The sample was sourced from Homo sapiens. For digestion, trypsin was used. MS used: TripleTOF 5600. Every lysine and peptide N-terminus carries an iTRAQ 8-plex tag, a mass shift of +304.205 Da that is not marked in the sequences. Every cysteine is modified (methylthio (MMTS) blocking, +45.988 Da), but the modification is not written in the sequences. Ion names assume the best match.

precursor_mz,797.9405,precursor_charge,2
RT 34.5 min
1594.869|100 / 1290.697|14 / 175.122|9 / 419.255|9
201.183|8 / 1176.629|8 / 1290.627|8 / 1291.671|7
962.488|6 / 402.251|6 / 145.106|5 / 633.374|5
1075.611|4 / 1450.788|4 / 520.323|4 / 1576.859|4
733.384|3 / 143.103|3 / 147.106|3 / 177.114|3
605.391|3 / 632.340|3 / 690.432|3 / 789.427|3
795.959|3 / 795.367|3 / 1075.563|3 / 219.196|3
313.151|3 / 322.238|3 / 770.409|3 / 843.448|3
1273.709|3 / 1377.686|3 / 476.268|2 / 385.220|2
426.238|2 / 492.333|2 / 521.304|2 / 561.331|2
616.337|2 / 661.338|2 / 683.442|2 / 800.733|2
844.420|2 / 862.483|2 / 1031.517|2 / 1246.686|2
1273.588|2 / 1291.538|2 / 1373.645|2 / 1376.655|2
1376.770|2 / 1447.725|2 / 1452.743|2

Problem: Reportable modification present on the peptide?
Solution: None to report.

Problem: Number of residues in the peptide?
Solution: The peptide is 11 residues long.

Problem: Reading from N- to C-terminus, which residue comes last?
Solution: It is arginine (R).

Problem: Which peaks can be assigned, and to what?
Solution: y1 at 175.12 | y3-NH3 at 385.22 | y3 at 402.25 | b1 at 419.26 | a3 at 605.39 | y5 at 632.34 | y6 at 733.38 | precursor-NH3 2+ at 789.43 | y7-H2O at 843.45 | y7-NH3 at 844.42 | b5 at 862.48 | y8 at 962.49 | y9 at 1075.56 | y10 at 1176.63 | b9-NH3 at 1290.63 | precursor at 1594.87

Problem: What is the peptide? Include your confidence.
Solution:
  NTLTQTTENLR	99%

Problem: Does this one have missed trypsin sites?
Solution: None present.

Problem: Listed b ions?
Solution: b1 and b5.